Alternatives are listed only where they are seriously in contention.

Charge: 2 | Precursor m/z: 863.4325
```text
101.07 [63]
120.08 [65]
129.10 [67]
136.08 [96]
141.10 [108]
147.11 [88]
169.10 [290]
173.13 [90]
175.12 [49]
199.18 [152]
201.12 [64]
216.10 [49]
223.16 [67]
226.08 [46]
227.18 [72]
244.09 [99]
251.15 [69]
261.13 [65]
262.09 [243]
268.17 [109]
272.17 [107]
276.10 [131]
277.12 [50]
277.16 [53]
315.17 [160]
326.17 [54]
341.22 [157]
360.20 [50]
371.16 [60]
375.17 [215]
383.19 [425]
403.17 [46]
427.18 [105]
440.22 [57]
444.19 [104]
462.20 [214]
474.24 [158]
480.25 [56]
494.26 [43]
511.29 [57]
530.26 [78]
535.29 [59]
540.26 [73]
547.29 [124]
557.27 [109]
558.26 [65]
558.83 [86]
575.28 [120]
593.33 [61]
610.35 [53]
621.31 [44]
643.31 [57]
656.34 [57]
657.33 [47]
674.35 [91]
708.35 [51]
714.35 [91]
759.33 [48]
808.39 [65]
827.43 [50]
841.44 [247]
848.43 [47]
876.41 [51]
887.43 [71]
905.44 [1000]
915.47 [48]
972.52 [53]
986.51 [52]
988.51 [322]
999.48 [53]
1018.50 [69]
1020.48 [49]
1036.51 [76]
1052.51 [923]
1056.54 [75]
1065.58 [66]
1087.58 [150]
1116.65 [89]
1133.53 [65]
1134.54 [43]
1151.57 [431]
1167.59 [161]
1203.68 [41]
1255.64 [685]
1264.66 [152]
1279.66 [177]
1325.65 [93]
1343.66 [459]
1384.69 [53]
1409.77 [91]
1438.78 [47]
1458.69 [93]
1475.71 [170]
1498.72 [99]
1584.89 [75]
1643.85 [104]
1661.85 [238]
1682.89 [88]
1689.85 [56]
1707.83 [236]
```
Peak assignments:
- 147.11: y1+
- 535.29: y4+
- 808.39: y7+
- 905.44: y8+
- 1052.51: y9+
- 1151.57: y10+
- 1264.66: y11+
- 201.12: b2+
- 315.17: b3+
- 462.20: b4+
- 575.28: b5+
- 674.35: b6+
- 129.10: y1-H2O+
- 841.44: y8-CH4SO+
- 887.43: y8-H2O+
- 988.51: y9-CH4SO+
- 1087.58: y10-CH4SO+
- 1134.54: y10-NH3+
- 444.19: b4-H2O+
- 511.29: b5-CH4SO+
- 557.27: b5-H2O+
- 558.26: b5-NH3+
- 610.35: b6-CH4SO+
- 656.34: b6-H2O+
- 657.33: b6-NH3+
- 173.13: a2+
- 547.29: a5+
- 360.20: internal-M[Oxidation]LV
- 371.16: internal-PGTD
- 375.17: internal-INM[Oxidation]
- 474.24: internal-NM[Oxidation]LV
- 101.07: immonium Q
- 120.08: immonium F
Top hit: SINM[Oxidation]LVFPGTDM[Oxidation]LQK (secure)
Modifications: oxidation on M4 and oxidation on M12
Elemental formula: C75H124N18O24S2
Theoretical neutral mass: 1724.8477 Da
Mass error: +1.6 ppm
Bond coverage: 9 of 14
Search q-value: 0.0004
Precursor neutral mass: 1724.850 Da
Order not shown by the fragments: S1-I2, G9-D11, M12-Q14

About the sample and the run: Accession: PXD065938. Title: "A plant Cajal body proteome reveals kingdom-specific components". Biological source: Nicotiana benthamiana. Conditions of this sample: material: leaf nuclear fractions and isolated Cajal bodies; extract: fluorescence-activated sorted nuclei and particles, crosslink reversed; method: label-free, Orbitrap Exploris 480, top20 HCD; pooled peak list. Peptides were generated by digestion with trypsin. The peak lists were processed by MaxQuant, which moves fragments of known charge to their 1+ m/z.